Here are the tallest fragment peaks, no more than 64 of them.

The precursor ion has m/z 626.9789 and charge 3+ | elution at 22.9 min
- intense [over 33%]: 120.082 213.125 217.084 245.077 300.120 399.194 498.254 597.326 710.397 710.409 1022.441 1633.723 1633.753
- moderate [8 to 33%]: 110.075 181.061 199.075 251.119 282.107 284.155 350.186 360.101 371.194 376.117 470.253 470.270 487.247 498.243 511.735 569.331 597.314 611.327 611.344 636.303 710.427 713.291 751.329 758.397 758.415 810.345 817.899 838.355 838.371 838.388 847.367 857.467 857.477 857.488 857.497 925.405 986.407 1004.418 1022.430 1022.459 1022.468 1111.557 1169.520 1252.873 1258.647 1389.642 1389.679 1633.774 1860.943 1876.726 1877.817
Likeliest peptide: VPSDVVIFPSSDSQAHPP - 0.99
Modifications: none
Molecular formula: C84H127N21O28
Monoisotopic mass: 1877.9159 Da
Precursor error: -0.6 ppm
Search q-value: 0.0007
Protein match: Lysosomal alpha-mannosidase (MAN2B1, O00754)
Residues: 545-562
Peak assignments: F immonium 120.082, y2+ 213.125, internal-PSD-H2O 282.107, b3+ 284.155, internal-PSD 300.120, y3+ 350.186, a4+ 371.194, b4+ 399.194, b5+ 498.254, y10++ 511.735, a6+ 569.331, b6+ 597.326, internal-PSDVVI 611.344, y6+ 636.303, b7+ 710.409, y7+ 751.329, y8+ 838.371, b8+ 857.477, y9+ 925.405, y10+ 1022.459, y11+ 1169.520

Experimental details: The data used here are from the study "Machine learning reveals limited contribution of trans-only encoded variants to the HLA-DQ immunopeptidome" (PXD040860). The analysed material came from Homo sapiens. Sample details: run type: fraction series; strain: IHW09084; material: HLA-homozygous B lymphoblastoid cells; medium: RPMI with 15% fetal bovine serum and sodium pyruvate; extract: HLA-DQ-bound peptides (SPVL3 antibody affinity eluate); fraction: RP-HPLC fraction 21. The workflow contained no protease digestion step. The spectra were recorded on TripleTOF 5600.